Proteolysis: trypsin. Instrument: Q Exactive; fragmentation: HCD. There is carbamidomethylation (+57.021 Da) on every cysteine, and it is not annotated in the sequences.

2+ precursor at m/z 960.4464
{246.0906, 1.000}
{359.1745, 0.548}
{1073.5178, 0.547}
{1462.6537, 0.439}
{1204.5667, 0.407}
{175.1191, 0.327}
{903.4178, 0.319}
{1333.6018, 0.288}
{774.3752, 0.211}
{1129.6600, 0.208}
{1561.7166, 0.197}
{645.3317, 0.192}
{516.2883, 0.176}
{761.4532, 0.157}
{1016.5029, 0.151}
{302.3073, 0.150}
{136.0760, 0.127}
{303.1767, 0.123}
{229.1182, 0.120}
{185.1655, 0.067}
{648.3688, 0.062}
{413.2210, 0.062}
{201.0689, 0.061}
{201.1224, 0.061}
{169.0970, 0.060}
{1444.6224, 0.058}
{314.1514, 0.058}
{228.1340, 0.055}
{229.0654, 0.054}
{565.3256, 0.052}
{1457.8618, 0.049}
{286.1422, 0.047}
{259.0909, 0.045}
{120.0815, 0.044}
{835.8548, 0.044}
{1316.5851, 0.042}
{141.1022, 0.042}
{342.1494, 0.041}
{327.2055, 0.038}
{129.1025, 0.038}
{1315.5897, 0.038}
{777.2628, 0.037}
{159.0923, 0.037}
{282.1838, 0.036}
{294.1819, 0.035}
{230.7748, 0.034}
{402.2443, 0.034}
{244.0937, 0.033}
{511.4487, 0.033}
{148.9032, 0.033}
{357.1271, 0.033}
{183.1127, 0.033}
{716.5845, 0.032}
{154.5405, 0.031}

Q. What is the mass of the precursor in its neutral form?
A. Computed: 1918.878 Da. Method: (m/z − 1.00728) × 2.

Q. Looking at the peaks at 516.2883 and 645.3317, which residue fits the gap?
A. Peak-to-peak difference 129.0434; matches glutamate (E), residue mass 129.0426.

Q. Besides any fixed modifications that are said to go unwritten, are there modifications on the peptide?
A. Modifications to report: none.

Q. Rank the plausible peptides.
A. MNLVEEMGIEEENVQR [0.99]

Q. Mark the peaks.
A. y1 = 175.1191, int. VE-CO = 201.1224, int. NL = 228.1340, b2-NH3 = 229.0654, int. VE = 229.1182, int. EN = 244.0937, b2 = 246.0906, int. EE = 259.0909, y2 = 303.1767, int. NLV = 327.2055, b3-NH3 = 342.1494, b3 = 359.1745, y3 = 402.2443, y4 = 516.2883, y5 = 645.3317, y6 = 774.3752, y7 = 903.4178, y8 = 1016.5029, y9 = 1073.5178, y10 = 1204.5667, y11-H2O = 1315.5897, y11-NH3 = 1316.5851, y11 = 1333.6018, y12 = 1462.6537, y13 = 1561.7166

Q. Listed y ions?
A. y1, y2, y3, y4, y5, y6, y7, y8, y9, y10, y11, y12 and y13.

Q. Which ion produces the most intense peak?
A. The annotation at m/z 246.0906 is b2, which stands for the first 2 residues (MN), charge 1+.

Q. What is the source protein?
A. Probasin (Pbsn, O08976), residues 146 to 161.

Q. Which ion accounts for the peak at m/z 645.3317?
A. m/z 645.3317: y5, the last 5 residues (ENVQR), charge 1+.